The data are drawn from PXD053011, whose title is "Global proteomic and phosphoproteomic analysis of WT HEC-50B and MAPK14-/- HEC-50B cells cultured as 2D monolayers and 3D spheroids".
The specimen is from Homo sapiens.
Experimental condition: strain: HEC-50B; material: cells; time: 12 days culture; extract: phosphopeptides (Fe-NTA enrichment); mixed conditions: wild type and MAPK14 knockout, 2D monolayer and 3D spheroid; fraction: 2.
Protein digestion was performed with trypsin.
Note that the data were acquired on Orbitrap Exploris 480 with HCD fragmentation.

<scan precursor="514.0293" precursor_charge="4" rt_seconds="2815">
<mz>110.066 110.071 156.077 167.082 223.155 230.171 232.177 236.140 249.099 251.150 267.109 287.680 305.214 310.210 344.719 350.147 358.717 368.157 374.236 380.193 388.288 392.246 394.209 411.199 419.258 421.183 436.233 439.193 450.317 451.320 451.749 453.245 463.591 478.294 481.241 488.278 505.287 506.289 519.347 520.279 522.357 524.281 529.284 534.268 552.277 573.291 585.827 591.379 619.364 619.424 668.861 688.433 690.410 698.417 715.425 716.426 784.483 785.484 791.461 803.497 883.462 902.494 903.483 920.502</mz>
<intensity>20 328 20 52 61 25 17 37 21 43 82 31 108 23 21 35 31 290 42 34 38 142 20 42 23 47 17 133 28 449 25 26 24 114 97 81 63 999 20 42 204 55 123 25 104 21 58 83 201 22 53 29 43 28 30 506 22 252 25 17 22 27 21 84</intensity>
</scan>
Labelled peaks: 451.320 = y1+, 522.357 = y2+, 310.210 = y3++, 883.462 = y5+, 392.246 = b1+, 506.289 = b2+, 690.410 = b4+, 791.461 = b5+, 920.502 = b6+, 529.284 = b7++, 585.827 = b8++, 688.433 = y4-H3PO4+, 344.719 = y4-H3PO4++, 785.484 = y5-H3PO4+, 488.278 = b2-H2O+, 902.494 = b6-H2O+, 903.483 = b6-NH3+, 520.279 = b7-H2O++, 668.861 = b10-H3PO4++, 478.294 = a2+, 591.379 = a3+, 223.155 = int(HI-CO), 249.099 = int(EH-H2O), 251.150 = int(HI), 267.109 = int(EH), 350.147 = int(TEH-H2O), 368.157 = int(TEH), 380.193 = int(EHI), 439.193 = int(ATEH), 481.241 = int(TEHI), 110.071 = imm(H), 305.214 = tag ion
Proposed peptide: (tmtpro)-SNIATEHIPS(ph)PAK(tmtpro)
Confidence: 0.99
Formula: C75[13C]14H148N19[15N]4O29P; Precursor error: -1.0 ppm; Matched intensity: 71%; Bond coverage: 10 of 12; Source protein: Hydroxymethylglutaryl-CoA synthase, cytoplasmic (HMGCS1, Q01581); Precursor neutral mass: 2052.088 Da; Peptide ends: one end was not made by the enzyme